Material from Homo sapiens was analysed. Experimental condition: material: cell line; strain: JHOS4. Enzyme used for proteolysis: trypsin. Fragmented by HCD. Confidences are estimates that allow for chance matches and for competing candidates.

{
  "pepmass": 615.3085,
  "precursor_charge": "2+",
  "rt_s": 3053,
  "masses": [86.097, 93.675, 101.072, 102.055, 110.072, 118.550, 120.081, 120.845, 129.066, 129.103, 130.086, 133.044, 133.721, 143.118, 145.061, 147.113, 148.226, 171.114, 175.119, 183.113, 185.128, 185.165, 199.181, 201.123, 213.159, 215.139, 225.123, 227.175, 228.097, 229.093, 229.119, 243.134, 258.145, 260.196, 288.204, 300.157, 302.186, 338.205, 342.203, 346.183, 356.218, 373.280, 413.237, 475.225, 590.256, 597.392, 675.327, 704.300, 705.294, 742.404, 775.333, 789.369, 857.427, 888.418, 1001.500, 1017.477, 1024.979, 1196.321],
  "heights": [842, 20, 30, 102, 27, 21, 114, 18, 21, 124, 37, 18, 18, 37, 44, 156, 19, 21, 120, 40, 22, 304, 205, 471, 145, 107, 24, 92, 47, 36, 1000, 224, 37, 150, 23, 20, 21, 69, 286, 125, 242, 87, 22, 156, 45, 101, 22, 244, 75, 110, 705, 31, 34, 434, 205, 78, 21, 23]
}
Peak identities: 86.097 -> imm L/I; 102.055 -> imm E; 175.119 -> y1; 185.128 -> int LA; 199.181 -> int IL-CO; 201.123 -> a2; 215.139 -> int EI-CO; 225.123 -> int EI-H2O; 227.175 -> int IL; 229.119 -> b2; 243.134 -> int EI; 338.205 -> int EIL-H2O; 342.203 -> b3; 346.183 -> y3; 356.218 -> int EIL; 475.225 -> y4; 590.256 -> y5; 704.300 -> y6; 775.333 -> y7; 888.418 -> y8; 1001.500 -> y9
Proposed peptide: VEILANDQ[+0.9840]GNR
How sure: about even
Other contenders: VEIIANDQ[+0.9840]GNR - about even
Neutral mass: 1228.602 Da